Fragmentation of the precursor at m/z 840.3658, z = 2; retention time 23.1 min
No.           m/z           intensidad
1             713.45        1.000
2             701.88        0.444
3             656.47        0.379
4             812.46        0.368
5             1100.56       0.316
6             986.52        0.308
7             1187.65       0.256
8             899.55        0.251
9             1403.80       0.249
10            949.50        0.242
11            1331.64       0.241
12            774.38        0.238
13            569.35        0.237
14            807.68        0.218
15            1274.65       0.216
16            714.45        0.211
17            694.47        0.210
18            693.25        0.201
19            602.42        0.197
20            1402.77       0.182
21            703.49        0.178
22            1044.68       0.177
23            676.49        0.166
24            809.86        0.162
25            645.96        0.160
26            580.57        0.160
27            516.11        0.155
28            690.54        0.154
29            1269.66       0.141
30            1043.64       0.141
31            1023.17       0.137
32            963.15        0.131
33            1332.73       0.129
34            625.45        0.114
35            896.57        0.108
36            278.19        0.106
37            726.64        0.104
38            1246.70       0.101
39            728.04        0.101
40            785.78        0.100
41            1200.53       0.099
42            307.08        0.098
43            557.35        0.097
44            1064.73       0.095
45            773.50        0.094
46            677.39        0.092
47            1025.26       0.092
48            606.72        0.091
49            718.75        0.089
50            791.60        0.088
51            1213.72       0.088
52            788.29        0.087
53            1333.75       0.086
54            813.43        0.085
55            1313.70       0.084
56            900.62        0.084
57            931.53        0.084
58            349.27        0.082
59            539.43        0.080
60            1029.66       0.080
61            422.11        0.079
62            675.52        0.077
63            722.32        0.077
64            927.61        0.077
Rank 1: (+57.02)-GYAGSSGGSSVGSGSSYR
Probability: 65%
Observed mass: 1678.717 Da
Ion assignments:
- 278.19: b2
- 349.27: b3
- 569.35: y5
- 656.47: y6
- 694.47: b8
- 701.88: y16++
- 713.45: y7
- 714.45: y7 M+1
- 812.46: y8
- 813.43: y8 M+1
- 899.55: y9
- 900.62: y9 M+1
- 949.50: b11-H2O
- 986.52: y10
- 1043.64: y11
- 1100.56: y12
- 1187.65: y13
- 1274.65: y14
- 1313.70: y15-H2O
- 1331.64: y15
- 1332.73: y15 M+1
- 1402.77: y16

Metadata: Species of origin: Drosophila melanogaster. tagged TIM or PER with kinases, plus PRL-1 or PRL-1 dsRNA. S2 cells transfected with kinases, tagged TIM/PER and PRL-1 or PRL-1 dsRNA; copper induction, MG132 and cycloheximide; immunoprecipitation, SDS-PAGE band excision, in-gel digestion; LTQ Orbitrap Elite phosphosite identification (Proteome Discoverer msf results). Experimental condition: strain: S2; material: cells, immunoprecipitated gel band. The protease here was trypsin. MS instrument: LTQ Orbitrap Elite | fragmentation: CID. Fragments were measured at unit resolution, so match them within 0.5 m/z.